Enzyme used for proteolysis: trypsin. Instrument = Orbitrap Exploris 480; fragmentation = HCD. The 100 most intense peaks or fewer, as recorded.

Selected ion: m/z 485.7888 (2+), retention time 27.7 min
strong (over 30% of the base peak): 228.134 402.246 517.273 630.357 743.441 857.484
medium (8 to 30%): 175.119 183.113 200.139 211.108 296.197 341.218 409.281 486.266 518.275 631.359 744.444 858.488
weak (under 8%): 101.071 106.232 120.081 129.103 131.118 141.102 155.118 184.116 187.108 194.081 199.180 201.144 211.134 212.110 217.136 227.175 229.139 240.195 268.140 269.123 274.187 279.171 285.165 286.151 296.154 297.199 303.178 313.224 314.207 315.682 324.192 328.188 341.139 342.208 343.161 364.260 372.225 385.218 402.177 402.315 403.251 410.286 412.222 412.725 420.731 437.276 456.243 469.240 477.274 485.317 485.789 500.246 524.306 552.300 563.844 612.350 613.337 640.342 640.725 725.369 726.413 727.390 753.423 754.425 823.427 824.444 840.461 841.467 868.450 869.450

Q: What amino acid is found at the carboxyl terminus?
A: R, that is, arginine.

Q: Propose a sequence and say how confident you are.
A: LNILDVQR (99%)

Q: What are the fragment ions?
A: Imm-Q = 101.071, y1 = 175.119, IL-CO internal = 199.180, a2 = 200.139, a2 M+1 = 201.144, b2-NH3 = 211.108, b2-NH3 M+1 = 212.110, IL internal = 227.175, b2 = 228.134, b2 M+1 = 229.139, y2-H2O = 285.165, y2-NH3 = 286.151, y2 = 303.178, a3 = 313.224, y5^2 = 315.682, b3-NH3 = 324.192, LDV internal = 328.188, b3 = 341.218, DVQ internal = 343.161, y6^2 = 372.225, y3-NH3 = 385.218, y3 = 402.246, y3 M+1 = 403.251, y7-NH3^2 = 420.731, b4-NH3 = 437.276, NILD internal = 456.243, parent-NH3^2 = 477.274, parent^2 = 485.789, y4-NH3 = 500.246, y4 = 517.273, y4 M+1 = 518.275, b5-NH3 = 552.300, y5-H2O = 612.350, y5-NH3 = 613.337, y5 = 630.357, y5 M+1 = 631.359, y6-NH3 = 726.413, y6 = 743.441, y6 M+1 = 744.444, y7-NH3 = 840.461, y7-NH3 M+1 = 841.467, y7 = 857.484, y7 M+1 = 858.488

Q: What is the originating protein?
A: 1,4-dihydroxy-2-naphthoyl-CoA synthase (menB, B2UMY4), residues 95 to 102.

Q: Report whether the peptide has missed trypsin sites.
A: No missed cleavages.

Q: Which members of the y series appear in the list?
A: y1, y2, y3, y4, y5, y6 and y7.

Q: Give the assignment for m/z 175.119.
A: m/z: 175.119 | Ion: y1 | Description: the last residue (R), charge 1+